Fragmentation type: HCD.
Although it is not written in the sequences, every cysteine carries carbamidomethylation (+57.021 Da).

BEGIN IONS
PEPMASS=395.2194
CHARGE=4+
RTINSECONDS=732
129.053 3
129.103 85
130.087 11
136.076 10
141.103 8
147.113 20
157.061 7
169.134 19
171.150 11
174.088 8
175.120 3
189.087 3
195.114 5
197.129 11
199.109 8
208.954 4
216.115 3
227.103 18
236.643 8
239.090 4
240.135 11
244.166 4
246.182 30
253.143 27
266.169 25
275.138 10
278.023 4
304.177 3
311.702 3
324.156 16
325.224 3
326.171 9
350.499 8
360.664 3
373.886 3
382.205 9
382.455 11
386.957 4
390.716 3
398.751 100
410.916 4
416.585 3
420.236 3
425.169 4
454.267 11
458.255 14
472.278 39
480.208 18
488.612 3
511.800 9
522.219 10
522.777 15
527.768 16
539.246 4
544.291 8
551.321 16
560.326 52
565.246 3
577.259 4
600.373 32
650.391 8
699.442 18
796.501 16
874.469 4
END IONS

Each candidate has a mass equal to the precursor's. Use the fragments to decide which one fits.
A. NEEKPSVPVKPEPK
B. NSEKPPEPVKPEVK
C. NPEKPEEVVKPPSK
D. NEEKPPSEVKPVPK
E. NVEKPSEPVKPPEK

(B)

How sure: 99%
Annotation: 398.751 -> y7^2+, 129.103 -> y1-H2O, 560.326 -> y10^2+, 472.278 -> y4, 600.373 -> y5, 246.182 -> y2, 266.169 -> y7^3+, 147.113 -> y1, 169.134 -> internal-PV-CO, 227.103 -> internal-PE, 699.442 -> y6, 324.156 -> internal-PPE, 551.321 -> y10-H2O^2+, 796.501 -> y7, 454.267 -> y4-H2O, 197.129 -> internal-PV, 130.087 -> y1-NH3, 326.171 -> internal-EPV, 511.800 -> y9^2+, 174.088 -> a2, 199.109 -> internal-PE-CO, 236.643 -> y4^2+, 650.391 -> internal-PVKPEV, 195.114 -> internal-PP, 539.246 -> b5-NH3, 325.224 -> internal-PVK, 488.612 -> y13^3+, 416.585 -> y11^3+, 390.716 -> prec-H2O^4+, 373.886 -> y10^3+